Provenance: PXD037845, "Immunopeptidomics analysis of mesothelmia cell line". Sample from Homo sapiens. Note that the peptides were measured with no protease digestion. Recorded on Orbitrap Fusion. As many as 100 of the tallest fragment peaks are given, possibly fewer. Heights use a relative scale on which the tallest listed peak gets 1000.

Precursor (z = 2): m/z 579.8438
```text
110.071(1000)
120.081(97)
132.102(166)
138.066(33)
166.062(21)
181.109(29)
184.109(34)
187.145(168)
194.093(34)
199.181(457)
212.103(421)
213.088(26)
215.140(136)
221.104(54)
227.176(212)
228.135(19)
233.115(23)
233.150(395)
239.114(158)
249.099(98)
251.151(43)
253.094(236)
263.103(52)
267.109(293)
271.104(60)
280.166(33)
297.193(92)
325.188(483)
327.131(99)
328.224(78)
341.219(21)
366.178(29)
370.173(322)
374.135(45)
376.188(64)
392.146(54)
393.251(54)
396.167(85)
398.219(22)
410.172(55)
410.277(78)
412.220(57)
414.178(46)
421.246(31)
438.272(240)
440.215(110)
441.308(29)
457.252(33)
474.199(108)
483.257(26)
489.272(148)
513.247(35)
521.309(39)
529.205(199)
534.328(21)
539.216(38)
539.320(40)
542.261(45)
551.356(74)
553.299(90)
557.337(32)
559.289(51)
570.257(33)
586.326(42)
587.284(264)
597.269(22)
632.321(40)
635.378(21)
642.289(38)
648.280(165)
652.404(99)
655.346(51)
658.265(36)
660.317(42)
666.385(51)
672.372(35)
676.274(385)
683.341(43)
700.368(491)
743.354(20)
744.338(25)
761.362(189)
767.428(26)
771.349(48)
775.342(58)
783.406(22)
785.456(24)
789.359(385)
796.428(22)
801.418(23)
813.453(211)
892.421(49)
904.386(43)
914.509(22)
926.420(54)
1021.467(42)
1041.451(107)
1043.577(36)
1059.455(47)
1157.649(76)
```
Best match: IIFDPNILTI
How sure: high, 99%
Theoretical neutral mass: 1157.6696 Da; Matched intensity: 36%; Backbone bonds with an ion: 7 of 9; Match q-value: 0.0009; Protein: Methionine synthase (MTR, Q99707); Position in protein: 534-543
Assignments:
- Imm-F, 120.081
- y1, 132.102
- a2, 199.181
- y2-H2O, 215.140
- b2, 227.176
- y2, 233.150
- internal PNI, 325.188
- internal DPN, 327.131
- y3-H2O, 328.224
- internal NIL, 341.219
- internal IFD, 376.188
- internal PNIL, 438.272
- internal DPNI, 440.215
- y4-H2O, 441.308
- internal FDPN, 474.199
- b4, 489.272
- internal PNILT, 539.320
- b5, 586.326
- y6-H2O, 652.404
- a6, 672.372
- b6-NH3, 683.341
- b6, 700.368
- y7-H2O, 767.428
- a7, 785.456
- b7-NH3, 796.428
- b7, 813.453
- y8-H2O, 914.509
Likely also present: HEFDFIHDV, 2+, precursor 579.77. Ions: y2 233.115, b2 267.109, y3 370.173, b3 414.178, y4 483.257, b4 529.205, b5 676.274, b6 789.359, y7 892.421, b7 926.420, y8 1021.467, b8 1041.451